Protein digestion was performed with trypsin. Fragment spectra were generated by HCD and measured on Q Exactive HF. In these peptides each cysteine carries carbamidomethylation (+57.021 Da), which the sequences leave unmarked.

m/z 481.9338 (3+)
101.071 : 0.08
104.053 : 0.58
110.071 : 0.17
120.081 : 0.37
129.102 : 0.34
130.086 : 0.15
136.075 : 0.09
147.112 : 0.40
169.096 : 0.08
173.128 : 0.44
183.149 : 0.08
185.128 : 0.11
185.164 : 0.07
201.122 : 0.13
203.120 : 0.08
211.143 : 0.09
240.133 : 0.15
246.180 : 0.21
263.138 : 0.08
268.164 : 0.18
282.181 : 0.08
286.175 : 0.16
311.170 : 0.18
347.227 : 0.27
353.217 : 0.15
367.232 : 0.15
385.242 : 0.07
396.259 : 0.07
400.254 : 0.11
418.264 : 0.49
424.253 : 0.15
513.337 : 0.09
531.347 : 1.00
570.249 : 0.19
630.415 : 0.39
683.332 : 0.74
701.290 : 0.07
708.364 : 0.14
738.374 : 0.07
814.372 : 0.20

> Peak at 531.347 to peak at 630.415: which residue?
The spacing comes out at 99.068. That corresponds to valine (V), residue mass 99.068.

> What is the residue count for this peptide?
Residues: 15.

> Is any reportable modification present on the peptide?
No, nothing to report.

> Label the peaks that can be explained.
y1 +K	147.112
y2 +V	246.180
y3 +T	347.227
y4 +A	418.264
y5 +L	531.347
y6 +V	630.415
b2 +LP	211.143
b3 +A	282.181
b4 +A	353.217
b5 +A	424.253
b8 +SGD	683.332
b9 +M	814.372
y1-H2O	129.102
y1-NH3	130.086
y4-H2O	400.254
y4-NH3++	201.122
y5-H2O	513.337
a2	183.149
a5	396.259
int(PA)	169.096
int(LA)	185.128
int(PAA)	240.133
int(LAT-H2O)	268.164
int(LAT)	286.175
int(PAAA)	311.170
int(VLAT)	385.242
imm. M	104.053

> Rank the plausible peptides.
LPAAASGDMVLATVK (firm, 99%)

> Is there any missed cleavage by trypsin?
Zero missed sites.

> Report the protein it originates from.
Large ribosomal subunit protein uL14 (LOC116295442, A0A6P8HUQ6, Actinia tenebrosa), residues 52 to 66.

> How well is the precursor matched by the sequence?
The computed m/z is 481.9340; the error is therefore -0.5 ppm.

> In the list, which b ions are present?
b2, b3, b4, b5, b8 and b9.